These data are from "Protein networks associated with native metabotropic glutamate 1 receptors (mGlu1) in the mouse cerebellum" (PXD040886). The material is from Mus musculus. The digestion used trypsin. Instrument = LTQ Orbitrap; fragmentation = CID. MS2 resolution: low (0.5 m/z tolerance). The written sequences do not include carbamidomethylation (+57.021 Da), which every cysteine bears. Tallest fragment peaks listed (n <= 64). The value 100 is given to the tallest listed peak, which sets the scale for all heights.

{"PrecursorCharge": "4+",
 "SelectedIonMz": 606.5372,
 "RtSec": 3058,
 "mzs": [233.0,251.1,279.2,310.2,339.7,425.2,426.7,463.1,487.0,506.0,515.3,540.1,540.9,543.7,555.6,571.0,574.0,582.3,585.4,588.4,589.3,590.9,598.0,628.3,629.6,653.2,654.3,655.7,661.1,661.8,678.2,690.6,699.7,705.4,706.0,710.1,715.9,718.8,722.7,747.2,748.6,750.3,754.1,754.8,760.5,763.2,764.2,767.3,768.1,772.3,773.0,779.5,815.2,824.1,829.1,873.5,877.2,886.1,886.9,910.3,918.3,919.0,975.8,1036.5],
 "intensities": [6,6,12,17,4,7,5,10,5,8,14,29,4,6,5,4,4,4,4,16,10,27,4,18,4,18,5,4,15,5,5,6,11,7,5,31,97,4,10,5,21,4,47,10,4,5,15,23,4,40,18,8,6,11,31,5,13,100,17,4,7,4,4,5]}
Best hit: YDYVHVGTWHEGVLNIDDYK
Conf.: high
Mass error: -1.4 ppm
Matched intensity: 64%
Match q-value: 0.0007
Protein: Metabotropic glutamate receptor 1 (Grm1, P97772)
Species: Mus musculus
Neutral mass: 2422.120 Da
Order taken from the database: Y3-V4, G7-E11, Y19-K20
Fragment assignments: a2 = 251.1 | b2 = 279.2 | y2 = 310.2 | b5++ = 339.7 | y3 = 425.2 | b11+++ = 463.1 | b13+++ = 515.3 | y4 = 540.1 | y4 iso1 = 540.9 | b15+++ = 590.9 | y16+++ = 628.3 | y5 = 653.2 | y5 iso1 = 654.3 | b5 = 678.2 | y18+++ = 715.9 | b12++ = 722.7 | y6-NH3 = 750.3 | y19+++ = 754.1 | y6 = 767.3 | y6 iso1 = 768.1 | b13++ = 772.3 | y14++ = 824.1 | b14++ = 829.1 | y15++ = 873.5 | b15++ = 886.1 | y9 = 1036.5